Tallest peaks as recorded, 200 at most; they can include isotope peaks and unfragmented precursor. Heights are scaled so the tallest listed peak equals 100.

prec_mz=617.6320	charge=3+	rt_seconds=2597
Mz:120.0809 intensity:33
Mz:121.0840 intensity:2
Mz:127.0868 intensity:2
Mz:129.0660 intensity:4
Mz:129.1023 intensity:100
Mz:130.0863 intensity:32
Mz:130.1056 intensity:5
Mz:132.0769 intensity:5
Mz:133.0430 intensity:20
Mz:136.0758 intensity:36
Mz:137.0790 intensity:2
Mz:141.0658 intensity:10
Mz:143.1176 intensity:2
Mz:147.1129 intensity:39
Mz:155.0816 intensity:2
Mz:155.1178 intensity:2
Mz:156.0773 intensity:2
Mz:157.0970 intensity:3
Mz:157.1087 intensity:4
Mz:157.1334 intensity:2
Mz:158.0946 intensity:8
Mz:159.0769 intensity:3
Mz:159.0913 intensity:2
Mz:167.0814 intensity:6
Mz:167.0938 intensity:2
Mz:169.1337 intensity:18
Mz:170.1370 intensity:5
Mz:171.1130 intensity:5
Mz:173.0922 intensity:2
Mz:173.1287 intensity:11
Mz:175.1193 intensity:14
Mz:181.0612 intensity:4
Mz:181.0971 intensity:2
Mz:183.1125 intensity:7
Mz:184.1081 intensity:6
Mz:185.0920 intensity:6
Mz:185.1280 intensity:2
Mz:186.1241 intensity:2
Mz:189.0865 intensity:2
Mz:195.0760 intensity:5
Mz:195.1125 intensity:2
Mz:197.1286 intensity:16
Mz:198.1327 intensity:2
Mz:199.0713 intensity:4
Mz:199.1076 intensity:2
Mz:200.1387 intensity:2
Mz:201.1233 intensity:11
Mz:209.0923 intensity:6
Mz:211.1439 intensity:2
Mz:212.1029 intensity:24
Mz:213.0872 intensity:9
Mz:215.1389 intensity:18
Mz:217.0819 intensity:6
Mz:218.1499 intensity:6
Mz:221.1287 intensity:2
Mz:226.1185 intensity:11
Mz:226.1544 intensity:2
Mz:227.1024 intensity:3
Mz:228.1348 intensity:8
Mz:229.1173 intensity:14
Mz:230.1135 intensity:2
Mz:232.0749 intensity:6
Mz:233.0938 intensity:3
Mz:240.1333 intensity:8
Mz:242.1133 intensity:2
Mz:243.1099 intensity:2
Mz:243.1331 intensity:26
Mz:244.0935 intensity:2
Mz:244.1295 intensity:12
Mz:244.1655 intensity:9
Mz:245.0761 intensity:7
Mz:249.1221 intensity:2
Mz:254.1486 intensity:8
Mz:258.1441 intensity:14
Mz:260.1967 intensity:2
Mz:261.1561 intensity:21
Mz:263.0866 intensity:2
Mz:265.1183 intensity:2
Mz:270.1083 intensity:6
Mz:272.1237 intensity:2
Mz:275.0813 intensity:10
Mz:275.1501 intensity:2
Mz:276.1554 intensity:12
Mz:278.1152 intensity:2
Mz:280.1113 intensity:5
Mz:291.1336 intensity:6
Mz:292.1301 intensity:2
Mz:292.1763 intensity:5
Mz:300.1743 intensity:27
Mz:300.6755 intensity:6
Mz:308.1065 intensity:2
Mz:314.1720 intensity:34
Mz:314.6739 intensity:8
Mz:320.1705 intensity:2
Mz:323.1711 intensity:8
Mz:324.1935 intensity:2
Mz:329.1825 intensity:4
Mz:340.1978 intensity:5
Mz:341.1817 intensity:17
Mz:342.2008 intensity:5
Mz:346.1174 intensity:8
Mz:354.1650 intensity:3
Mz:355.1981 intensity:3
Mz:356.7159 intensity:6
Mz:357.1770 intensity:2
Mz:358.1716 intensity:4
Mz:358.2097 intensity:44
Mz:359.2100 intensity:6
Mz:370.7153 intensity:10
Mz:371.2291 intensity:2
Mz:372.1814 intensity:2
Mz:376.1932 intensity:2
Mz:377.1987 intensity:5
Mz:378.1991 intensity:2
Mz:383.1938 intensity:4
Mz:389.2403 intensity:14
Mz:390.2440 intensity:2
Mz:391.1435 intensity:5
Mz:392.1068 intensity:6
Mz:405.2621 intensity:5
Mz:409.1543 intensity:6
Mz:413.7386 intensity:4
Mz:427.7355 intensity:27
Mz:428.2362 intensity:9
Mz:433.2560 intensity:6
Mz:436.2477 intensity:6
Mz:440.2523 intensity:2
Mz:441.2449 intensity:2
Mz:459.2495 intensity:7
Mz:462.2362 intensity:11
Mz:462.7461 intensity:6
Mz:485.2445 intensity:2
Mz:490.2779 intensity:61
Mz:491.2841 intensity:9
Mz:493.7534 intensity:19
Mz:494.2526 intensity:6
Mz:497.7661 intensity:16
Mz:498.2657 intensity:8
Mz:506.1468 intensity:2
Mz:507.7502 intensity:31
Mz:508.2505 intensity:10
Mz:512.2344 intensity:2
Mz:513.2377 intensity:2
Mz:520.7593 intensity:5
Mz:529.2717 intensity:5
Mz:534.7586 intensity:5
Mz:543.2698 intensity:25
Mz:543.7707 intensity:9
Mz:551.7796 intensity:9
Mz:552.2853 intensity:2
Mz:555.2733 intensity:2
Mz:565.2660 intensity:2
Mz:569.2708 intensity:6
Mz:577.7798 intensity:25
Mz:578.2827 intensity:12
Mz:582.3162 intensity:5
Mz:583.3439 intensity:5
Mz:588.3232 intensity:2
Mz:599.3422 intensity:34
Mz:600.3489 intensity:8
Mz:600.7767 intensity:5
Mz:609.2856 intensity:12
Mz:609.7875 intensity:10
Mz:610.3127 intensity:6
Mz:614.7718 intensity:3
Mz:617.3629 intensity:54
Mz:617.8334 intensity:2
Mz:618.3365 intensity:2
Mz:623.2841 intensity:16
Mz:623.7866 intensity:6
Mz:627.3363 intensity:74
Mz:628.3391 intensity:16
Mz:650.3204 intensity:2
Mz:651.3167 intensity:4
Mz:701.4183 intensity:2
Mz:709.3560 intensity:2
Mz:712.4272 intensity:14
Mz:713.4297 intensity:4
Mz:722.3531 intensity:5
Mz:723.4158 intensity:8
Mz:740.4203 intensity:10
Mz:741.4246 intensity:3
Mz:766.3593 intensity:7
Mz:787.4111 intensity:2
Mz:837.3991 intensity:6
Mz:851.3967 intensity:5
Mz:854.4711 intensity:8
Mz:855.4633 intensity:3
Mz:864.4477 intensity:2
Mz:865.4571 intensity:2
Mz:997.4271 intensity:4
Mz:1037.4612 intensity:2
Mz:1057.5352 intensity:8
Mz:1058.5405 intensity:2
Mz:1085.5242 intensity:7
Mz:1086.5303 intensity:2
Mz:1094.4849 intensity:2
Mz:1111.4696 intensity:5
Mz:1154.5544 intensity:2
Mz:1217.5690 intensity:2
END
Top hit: RYLGHINC(+57.02)AC(+57.02)FTPNK, 0.99
Formula: C80H123N25O22S2 | Error: +1.4 ppm | Share of listed intensity explained: 56% | Bond coverage: 12 of 14 | Protein match: (R)-2-hydroxyglutaryl-CoA dehydratase, beta subunit, putative (TDE_0389, Q73QQ4) | Taxon: Treponema denticola | Measured neutral mass: 1849.874 Da | Stretches of unproven order: R1-Y2, F11-T12
Fragment assignments:
  147.1129 y1+
  261.1561 y2+
  358.2097 y3+
  766.3593 y6+
  837.3991 y7+
  997.4271 y8+
  1111.4696 y9+
  320.1705 b2+
  433.2560 b3+
  490.2779 b4+
  627.3363 b5+
  314.1720 b5++
  740.4203 b6+
  370.7153 b6++
  854.4711 b7+
  427.7355 b7++
  507.7502 b8++
  1085.5242 b9+
  543.2698 b9++
  623.2841 b10++
  129.1023 y1-H2O+
  130.0863 y1-NH3+
  244.1295 y2-NH3+
  340.1978 y3-H2O+
  341.1817 y3-NH3+
  441.2449 y4-H2O+
  221.1287 y4-H2O++
  610.3127 b5-NH3+
  534.7586 b9-NH3++
  614.7718 b10-NH3++
  292.1763 a2+
  405.2621 a3+
  599.3422 a5+
  712.4272 a6+
  1057.5352 a9+
  143.1176 internal LG-CO
  171.1130 internal LG
  181.0971 internal TP-H2O
  184.1081 internal PN-CO
  199.1076 internal TP
  200.1387 internal IN-CO
  212.1029 internal PN
  228.1348 internal IN
  232.0749 internal C(+57.02)A
  249.1221 internal FT
  275.0813 internal NC(+57.02)
  280.1113 internal C(+57.02)F-CO
  308.1065 internal C(+57.02)F
  346.1174 internal NC(+57.02)A
  391.1435 internal C(+57.02)FT-H2O
  392.1068 internal C(+57.02)AC(+57.02)
  409.1543 internal C(+57.02)FT
  506.1468 internal NC(+57.02)AC(+57.02)
  120.0809 imm F
  133.0430 imm C(cam)
  136.0758 imm Y
  121.0840 imm F iso1
  130.1056 y1-H2O+ iso1
  137.0790 imm Y iso1
  314.6739 b5++ iso1
  359.2100 y3+ iso1
  428.2362 b7++ iso1
  491.2841 b4+ iso1
  508.2505 b8++ iso1
  543.7707 b9++ iso1
  600.3489 a5+ iso1
  623.7866 b10++ iso1
  628.3391 b5+ iso1
  713.4297 a6+ iso1
  741.4246 b6+ iso1
  1058.5405 a9+ iso1
  1086.5303 b9+ iso1

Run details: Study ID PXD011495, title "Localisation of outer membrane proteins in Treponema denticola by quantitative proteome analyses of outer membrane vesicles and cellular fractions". This sample is of Treponema denticola ATCC 35405 origin. SDS-PAGE for 6 min, in-gel trypsin digestion, Orbitrap (Q Exactive) LC-MS/MS, label-free quantification with MaxQuant. Recorded for this sample: strain: ATCC 35405. Enzymatic digestion was performed using trypsin. The spectra were recorded on Q Exactive.